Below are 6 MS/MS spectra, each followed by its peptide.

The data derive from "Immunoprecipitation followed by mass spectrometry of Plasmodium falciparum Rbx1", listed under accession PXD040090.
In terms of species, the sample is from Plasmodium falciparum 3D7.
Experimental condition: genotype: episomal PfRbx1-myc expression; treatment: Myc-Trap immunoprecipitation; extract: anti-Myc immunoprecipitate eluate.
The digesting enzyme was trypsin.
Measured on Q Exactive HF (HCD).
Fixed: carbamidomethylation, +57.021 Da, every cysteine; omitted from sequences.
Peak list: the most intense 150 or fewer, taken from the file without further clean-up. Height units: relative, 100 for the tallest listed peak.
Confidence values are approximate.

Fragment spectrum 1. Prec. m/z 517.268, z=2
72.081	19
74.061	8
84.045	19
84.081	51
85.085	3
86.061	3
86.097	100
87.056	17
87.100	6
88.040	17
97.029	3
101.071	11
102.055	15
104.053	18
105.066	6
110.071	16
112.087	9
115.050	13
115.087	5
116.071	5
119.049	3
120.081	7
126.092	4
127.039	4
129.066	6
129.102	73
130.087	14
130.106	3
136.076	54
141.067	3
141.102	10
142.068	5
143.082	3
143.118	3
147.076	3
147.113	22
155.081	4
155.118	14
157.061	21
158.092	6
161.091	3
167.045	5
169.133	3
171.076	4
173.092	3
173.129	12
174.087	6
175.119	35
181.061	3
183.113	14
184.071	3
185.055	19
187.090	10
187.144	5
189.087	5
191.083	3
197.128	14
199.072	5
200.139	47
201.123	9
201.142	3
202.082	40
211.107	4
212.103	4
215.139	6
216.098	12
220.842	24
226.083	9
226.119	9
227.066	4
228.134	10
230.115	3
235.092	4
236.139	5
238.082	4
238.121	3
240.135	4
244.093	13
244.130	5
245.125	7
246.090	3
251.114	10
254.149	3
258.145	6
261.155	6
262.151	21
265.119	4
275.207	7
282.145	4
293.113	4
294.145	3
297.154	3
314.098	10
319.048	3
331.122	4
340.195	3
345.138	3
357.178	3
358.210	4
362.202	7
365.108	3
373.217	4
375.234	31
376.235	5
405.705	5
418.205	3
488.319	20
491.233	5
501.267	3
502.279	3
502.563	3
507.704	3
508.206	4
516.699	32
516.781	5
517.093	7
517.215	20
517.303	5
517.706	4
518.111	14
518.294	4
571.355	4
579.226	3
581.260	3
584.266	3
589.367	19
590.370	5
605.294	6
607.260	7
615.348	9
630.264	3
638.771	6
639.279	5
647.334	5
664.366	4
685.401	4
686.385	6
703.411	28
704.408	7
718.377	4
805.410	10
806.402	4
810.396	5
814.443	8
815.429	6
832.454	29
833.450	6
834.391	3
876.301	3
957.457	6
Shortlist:
  SNENTIISR	firm
Matched intensity: 34% | From protein: P-type Ca(2+) transporter (PF3D7_0106300, Q76NN8) | Residues whose order the peaks leave open: S1-N2
Annotation: 74.061 -> immonium T, 84.045 -> immonium E-H2O, 86.097 -> immonium L/I, 87.056 -> immonium N, 87.100 -> immonium L/I M+1, 102.055 -> immonium E, 112.087 -> immonium R-NH3, 158.092 -> y1-NH3, 174.087 -> a2, 175.119 -> y1, 184.071 -> b2-H2O, 185.055 -> b2-NH3, 202.082 -> b2, 245.125 -> y2-NH3, 262.151 -> y2, 314.098 -> b3-NH3, 331.122 -> b3, 345.138 -> int. ENT, 358.210 -> y3-NH3, 375.234 -> y3, 376.235 -> y3 M+1, 488.319 -> y4, 571.355 -> y5-H2O, 589.367 -> y5, 590.370 -> y5 M+1, 685.401 -> y6-H2O, 686.385 -> y6-NH3, 703.411 -> y6, 704.408 -> y6 M+1, 814.443 -> y7-H2O, 815.429 -> y7-NH3, 832.454 -> y7, 833.450 -> y7 M+1

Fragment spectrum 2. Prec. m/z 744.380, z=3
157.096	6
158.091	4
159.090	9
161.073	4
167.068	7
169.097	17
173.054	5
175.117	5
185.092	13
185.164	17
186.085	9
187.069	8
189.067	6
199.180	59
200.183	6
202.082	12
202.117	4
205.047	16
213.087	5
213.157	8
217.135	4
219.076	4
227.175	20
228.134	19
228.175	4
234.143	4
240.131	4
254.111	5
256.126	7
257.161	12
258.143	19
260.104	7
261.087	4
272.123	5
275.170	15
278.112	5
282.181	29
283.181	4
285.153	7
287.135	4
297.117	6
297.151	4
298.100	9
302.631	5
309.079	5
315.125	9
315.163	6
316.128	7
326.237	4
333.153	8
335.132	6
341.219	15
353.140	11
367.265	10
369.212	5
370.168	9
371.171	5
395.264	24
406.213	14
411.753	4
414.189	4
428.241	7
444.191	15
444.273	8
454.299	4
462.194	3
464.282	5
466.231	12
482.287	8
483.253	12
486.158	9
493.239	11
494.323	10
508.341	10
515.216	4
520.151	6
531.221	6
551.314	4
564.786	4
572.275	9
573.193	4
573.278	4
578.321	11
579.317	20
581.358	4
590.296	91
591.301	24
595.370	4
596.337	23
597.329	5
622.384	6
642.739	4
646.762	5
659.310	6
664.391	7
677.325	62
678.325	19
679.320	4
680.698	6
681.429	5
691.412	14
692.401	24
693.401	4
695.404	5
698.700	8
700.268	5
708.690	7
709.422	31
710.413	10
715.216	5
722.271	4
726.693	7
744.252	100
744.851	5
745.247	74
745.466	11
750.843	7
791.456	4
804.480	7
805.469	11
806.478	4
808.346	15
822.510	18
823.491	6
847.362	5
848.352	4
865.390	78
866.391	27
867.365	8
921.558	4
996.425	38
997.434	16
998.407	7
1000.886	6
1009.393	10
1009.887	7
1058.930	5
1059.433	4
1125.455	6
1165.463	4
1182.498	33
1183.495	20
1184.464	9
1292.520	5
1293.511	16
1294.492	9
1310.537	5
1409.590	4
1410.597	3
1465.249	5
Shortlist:
  LINSPALLVQGEMGMSPSMQK	firm
Matched intensity: 60% | From protein: Heat shock protein 90, putative (PF3D7_1443900, Q8IL32) | Residues whose order the peaks leave open: P5-A6, G14-M15, Q20-K21
Annotation: 157.096 -> int. SP-CO, 158.091 -> int. QG-CO, 161.073 -> int. MG-CO, 169.097 -> int. PA, 185.092 -> int. SP, 186.085 -> int. QG, 187.069 -> int. GE, 189.067 -> int. MG, 199.180 -> a2, 200.183 -> a2 M+1, 202.082 -> int. NS, 227.175 -> b2, 228.134 -> int. IN, 254.111 -> int. SPS-H2O, 257.161 -> y2-H2O, 258.143 -> y2-NH3, 260.104 -> int. MQ, 272.123 -> int. SPS, 275.170 -> y2, 282.181 -> int. PAL, 283.181 -> int. PAL M+1, 285.153 -> int. VQG, 287.135 -> y5-NH3²⁺, 315.163 -> int. INS, 341.219 -> b3, 369.212 -> int. SPAL, 370.168 -> int. NSPA, 371.171 -> int. NSPA M+1, 395.264 -> int. PALL, 406.213 -> y3, 428.241 -> b4, 444.191 -> int. PSMQ, 454.299 -> int. LLVQ, 493.239 -> y4, 572.275 -> y5-H2O, 573.278 -> y5-H2O M+1, 578.321 -> b6-H2O, 579.317 -> b6-NH3, 590.296 -> y5, 591.301 -> y5 M+1, 596.337 -> b6, 646.762 -> y12-H2O²⁺, 659.310 -> y6-H2O, 677.325 -> y6, 678.325 -> y6 M+1, 681.429 -> a7, 691.412 -> b7-H2O, 692.401 -> b7-NH3, 693.401 -> b7-NH3 M+1, 709.422 -> b7, 804.480 -> b8-H2O, 805.469 -> b8-NH3, 806.478 -> b8-NH3 M+1, 822.510 -> b8, 847.362 -> y8-H2O, 848.352 -> y8-NH3, 865.390 -> y8, 866.391 -> y8 M+1, 921.558 -> b9, 996.425 -> y9, 997.434 -> y9 M+1, 1125.455 -> y10, 1165.463 -> y11-NH3, 1182.498 -> y11, 1183.495 -> y11 M+1, 1292.520 -> y12-H2O, 1293.511 -> y12-NH3, 1310.537 -> y12

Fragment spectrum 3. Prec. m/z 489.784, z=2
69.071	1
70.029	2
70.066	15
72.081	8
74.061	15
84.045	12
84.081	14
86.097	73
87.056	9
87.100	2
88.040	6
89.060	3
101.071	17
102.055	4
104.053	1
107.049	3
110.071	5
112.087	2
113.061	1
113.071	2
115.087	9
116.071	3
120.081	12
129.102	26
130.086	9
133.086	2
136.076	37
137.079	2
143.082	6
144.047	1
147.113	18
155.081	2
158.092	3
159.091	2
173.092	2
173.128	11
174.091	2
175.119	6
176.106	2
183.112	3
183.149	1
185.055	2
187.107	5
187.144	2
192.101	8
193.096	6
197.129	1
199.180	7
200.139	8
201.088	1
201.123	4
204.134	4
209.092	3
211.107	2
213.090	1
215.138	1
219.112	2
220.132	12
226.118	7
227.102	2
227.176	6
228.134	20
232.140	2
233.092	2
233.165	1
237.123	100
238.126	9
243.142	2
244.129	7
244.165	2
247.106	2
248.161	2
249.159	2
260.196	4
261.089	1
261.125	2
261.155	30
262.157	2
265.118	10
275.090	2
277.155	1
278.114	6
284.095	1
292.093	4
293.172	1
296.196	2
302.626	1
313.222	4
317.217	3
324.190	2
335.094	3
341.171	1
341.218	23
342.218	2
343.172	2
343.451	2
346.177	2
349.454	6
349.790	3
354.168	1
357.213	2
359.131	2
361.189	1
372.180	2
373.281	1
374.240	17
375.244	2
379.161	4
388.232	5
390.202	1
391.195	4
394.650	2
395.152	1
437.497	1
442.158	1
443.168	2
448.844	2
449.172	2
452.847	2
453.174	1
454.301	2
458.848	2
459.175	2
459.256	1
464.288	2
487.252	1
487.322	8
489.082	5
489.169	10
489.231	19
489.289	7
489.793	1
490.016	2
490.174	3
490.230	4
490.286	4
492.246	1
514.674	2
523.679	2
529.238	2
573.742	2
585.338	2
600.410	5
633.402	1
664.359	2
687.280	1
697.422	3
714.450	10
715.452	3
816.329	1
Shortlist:
  TYNLLINK	firm
Matched intensity: 57% | From protein: YOP1-like protein, putative (PF3D7_1358700, Q8IDB8) | Residues whose order the peaks leave open: T1-Y2
Annotation: 74.061 -> a1, 84.081 -> immonium K-NH3, 86.097 -> immonium L/I, 87.056 -> immonium N, 87.100 -> immonium L/I M+1, 129.102 -> y1-H2O, 130.086 -> y1-NH3, 136.076 -> immonium Y, 137.079 -> immonium Y M+1, 147.113 -> y1, 199.180 -> int. LL-CO, 200.139 -> int. NL-CO, 227.176 -> int. LL, 228.134 -> int. NL, 237.123 -> a2, 238.126 -> a2 M+1, 243.142 -> y2-H2O, 244.129 -> y2-NH3, 244.165 -> y4²⁺, 247.106 -> b2-H2O, 261.155 -> y2, 262.157 -> y2 M+1, 265.118 -> b2, 278.114 -> int. YN, 341.218 -> int. NLL, 342.218 -> int. NLL M+1, 357.213 -> y3-NH3, 374.240 -> y3, 375.244 -> y3 M+1, 379.161 -> b3, 391.195 -> int. YNL, 454.301 -> int. NLLI, 487.322 -> y4, 492.246 -> b4, 600.410 -> y5, 697.422 -> y6-NH3, 714.450 -> y6, 715.452 -> y6 M+1

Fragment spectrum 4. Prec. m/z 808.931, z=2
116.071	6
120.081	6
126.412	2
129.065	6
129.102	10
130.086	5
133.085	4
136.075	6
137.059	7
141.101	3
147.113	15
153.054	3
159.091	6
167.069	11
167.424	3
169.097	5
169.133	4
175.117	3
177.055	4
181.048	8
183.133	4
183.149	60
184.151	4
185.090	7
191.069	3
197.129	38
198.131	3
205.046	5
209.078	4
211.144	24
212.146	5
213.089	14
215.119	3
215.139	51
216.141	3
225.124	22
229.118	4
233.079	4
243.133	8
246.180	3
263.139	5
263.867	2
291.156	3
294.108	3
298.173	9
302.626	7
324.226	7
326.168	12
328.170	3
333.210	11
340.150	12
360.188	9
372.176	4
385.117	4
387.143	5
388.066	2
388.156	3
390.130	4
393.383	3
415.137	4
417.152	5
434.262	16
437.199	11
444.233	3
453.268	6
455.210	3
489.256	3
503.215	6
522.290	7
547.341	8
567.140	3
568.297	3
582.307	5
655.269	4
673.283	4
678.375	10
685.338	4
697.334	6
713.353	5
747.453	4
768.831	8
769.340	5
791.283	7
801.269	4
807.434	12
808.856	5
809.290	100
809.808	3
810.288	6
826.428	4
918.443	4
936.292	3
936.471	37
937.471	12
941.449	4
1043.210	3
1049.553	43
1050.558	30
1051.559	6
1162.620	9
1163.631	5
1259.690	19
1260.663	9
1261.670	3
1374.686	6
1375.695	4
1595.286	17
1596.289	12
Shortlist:
  EIDPIIEEMLTSVK	firm
Matched intensity: 42% | From protein: Nuclear protein localization protein 4, putative (PF3D7_0507700, Q8I426) | Residues whose order the peaks leave open: E1-I2
Annotation: 129.102 -> y1-H2O, 130.086 -> y1-NH3, 147.113 -> y1, 215.139 -> a2, 216.141 -> a2 M+1, 225.124 -> b2-H2O, 243.133 -> b2, 246.180 -> y2, 324.226 -> int. PII, 326.168 -> int. IDP, 333.210 -> y3, 340.150 -> b3-H2O, 372.176 -> int. IEE, 390.130 -> int. EEM, 434.262 -> y4, 437.199 -> b4-H2O, 453.268 -> int. PIIE, 455.210 -> b4, 503.215 -> int. IEEM, 547.341 -> y5, 568.297 -> b5, 582.307 -> int. PIIEE, 678.375 -> y6, 713.353 -> int. PIIEEM, 918.443 -> y8-H2O, 936.471 -> y8, 937.471 -> y8 M+1, 1049.553 -> y9, 1050.558 -> y9 M+1, 1051.559 -> y9 M+2, 1162.620 -> y10, 1163.631 -> y10 M+1, 1259.690 -> y11, 1374.686 -> y12, 1375.695 -> y12 M+1

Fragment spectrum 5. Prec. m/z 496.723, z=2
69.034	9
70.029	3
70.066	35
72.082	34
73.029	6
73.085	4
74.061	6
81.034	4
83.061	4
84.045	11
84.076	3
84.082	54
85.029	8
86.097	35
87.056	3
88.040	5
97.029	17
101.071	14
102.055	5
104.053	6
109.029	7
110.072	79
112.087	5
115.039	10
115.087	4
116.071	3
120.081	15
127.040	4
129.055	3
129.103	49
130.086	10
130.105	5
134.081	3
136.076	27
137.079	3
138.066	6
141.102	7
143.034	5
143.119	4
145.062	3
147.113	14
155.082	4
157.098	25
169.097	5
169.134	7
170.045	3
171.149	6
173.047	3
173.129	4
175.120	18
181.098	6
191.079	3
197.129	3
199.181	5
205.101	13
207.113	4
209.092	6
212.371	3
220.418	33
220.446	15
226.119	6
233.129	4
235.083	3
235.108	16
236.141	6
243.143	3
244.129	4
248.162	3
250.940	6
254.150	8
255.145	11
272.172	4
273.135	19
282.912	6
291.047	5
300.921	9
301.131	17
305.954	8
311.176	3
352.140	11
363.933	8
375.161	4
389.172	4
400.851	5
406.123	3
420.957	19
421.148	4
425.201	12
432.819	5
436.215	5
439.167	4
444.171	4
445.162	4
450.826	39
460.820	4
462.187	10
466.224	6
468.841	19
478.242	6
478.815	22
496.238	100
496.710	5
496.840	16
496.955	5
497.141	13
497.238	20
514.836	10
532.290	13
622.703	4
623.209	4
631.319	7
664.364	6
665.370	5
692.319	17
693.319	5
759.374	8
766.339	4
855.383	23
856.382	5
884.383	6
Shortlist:
  HYCPYPR	firm
Matched intensity: 22% | From protein: Elongation of fatty acids protein (PF3D7_0605900, C6KSQ7) | Residues whose order the peaks leave open: P4-Y5
Annotation: 70.066 -> immonium P, 110.072 -> immonium H, 112.087 -> immonium R-NH3, 136.076 -> immonium Y, 137.079 -> immonium Y M+1, 175.120 -> y1, 255.145 -> y2-NH3, 272.172 -> y2, 273.135 -> a2, 301.131 -> b2, 352.140 -> b5-H2O²⁺, 532.290 -> y4, 692.319 -> y5, 693.319 -> y5 M+1, 855.383 -> y6, 856.382 -> y6 M+1

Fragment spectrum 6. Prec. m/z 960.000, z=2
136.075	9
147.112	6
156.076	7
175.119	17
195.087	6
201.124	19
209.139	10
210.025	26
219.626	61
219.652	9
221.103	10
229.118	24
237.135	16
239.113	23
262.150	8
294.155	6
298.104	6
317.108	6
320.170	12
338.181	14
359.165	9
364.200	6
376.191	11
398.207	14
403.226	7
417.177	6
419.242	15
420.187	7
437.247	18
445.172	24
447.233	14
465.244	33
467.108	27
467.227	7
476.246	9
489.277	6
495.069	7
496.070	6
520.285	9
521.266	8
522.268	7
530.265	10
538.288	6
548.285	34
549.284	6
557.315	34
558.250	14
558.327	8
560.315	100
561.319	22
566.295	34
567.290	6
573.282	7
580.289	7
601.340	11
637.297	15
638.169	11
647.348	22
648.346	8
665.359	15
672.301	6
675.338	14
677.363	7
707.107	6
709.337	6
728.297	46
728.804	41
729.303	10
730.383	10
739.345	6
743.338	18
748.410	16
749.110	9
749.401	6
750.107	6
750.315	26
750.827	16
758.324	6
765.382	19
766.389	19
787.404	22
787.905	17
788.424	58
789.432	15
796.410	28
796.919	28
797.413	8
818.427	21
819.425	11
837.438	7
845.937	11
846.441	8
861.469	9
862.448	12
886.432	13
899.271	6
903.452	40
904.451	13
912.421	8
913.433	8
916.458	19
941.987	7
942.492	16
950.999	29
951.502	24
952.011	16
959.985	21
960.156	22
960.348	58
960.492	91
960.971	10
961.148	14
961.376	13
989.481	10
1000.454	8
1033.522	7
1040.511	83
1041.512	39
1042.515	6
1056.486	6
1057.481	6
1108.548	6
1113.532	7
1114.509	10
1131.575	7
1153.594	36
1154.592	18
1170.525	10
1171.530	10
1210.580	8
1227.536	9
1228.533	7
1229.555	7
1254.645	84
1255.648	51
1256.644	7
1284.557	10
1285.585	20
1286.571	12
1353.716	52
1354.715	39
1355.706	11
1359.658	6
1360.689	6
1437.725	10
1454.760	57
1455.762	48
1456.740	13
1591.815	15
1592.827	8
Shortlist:
  EVVHTVTLHDIDAINSR	firm
Matched intensity: 53% | Residues whose order the peaks leave open: E1-V2
Annotation: 175.119 -> y1, 201.124 -> a2, 209.139 -> int. VH-CO, 221.103 -> int. HT-H2O, 229.118 -> b2, 237.135 -> int. VH, 239.113 -> int. HT, 262.150 -> y2, 320.170 -> int. VHT-H2O, 338.181 -> int. VHT, 359.165 -> y3-NH3, 376.191 -> y3, 437.247 -> a4, 447.233 -> b4-H2O, 465.244 -> b4, 467.227 -> int. TLHD, 489.277 -> y4, 548.285 -> b5-H2O, 549.284 -> b5-H2O M+1, 560.315 -> y5, 561.319 -> y5 M+1, 566.295 -> b5, 647.348 -> b6-H2O, 648.346 -> b6-H2O M+1, 665.359 -> b6, 675.338 -> y6, 677.363 -> y12²⁺, 787.404 -> y14-H2O²⁺, 787.905 -> y14-H2O²⁺ M+1, 788.424 -> y7, 789.432 -> y7 M+1, 796.410 -> y14²⁺, 796.919 -> y14²⁺ M+1, 837.438 -> y15-NH3²⁺, 845.937 -> y15²⁺, 846.441 -> y15²⁺ M+1, 886.432 -> y8-NH3, 903.452 -> y8, 904.451 -> y8 M+1, 950.999 -> precursor-H2O²⁺, 951.502 -> precursor-H2O²⁺ M+1, 952.011 -> precursor-H2O²⁺ M+2, 1040.511 -> y9, 1041.512 -> y9 M+1, 1042.515 -> y9 M+2, 1131.575 -> b10, 1153.594 -> y10, 1154.592 -> y10 M+1, 1254.645 -> y11, 1255.648 -> y11 M+1, 1256.644 -> y11 M+2, 1353.716 -> y12, 1354.715 -> y12 M+1, 1437.725 -> y13-NH3, 1454.760 -> y13, 1455.762 -> y13 M+1, 1591.815 -> y14, 1592.827 -> y14 M+1